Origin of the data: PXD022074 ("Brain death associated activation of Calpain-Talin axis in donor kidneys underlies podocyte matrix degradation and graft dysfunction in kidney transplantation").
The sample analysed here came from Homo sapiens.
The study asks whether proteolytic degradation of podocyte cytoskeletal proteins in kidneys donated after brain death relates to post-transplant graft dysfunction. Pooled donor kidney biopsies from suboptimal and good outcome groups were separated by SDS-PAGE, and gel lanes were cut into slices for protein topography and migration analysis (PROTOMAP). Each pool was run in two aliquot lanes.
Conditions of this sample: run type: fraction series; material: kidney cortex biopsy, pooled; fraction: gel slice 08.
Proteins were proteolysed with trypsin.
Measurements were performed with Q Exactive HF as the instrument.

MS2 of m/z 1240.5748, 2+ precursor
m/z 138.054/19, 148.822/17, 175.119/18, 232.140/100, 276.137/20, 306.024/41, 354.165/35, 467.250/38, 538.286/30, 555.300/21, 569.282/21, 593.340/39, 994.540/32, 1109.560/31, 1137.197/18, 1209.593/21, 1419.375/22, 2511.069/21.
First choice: [Gln->pyro-Glu]-QIELAC[Carbamidomethyl]DSQEDVDSWKASFLR
ID confidence: 90%
Runners-up: none
Molecular formula: C107H162N28O38S
Calculated mass: 2479.1326 Da
Error: +1.0 ppm
Share of listed intensity explained: 41%
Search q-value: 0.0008
Source protein: Dynamin-2 (DNM2, P50570)
Precursor neutral mass: 2479.135 Da
Peaks accounted for:
m/z 138.054/19 = unassigned, 148.822/17 = unassigned, 175.119/18 = y1, 232.140/100 = unassigned, 276.137/20 = unassigned, 306.024/41 = unassigned, 354.165/35 = b3, 467.250/38 = b4, 538.286/30 = b5, 555.300/21 = unassigned, 569.282/21 = unassigned, 593.340/39 = y5, 994.540/32 = y8, 1109.560/31 = y9, 1137.197/18 = unassigned, 1209.593/21 = unassigned, 1419.375/22 = unassigned, 2511.069/21 = unassigned.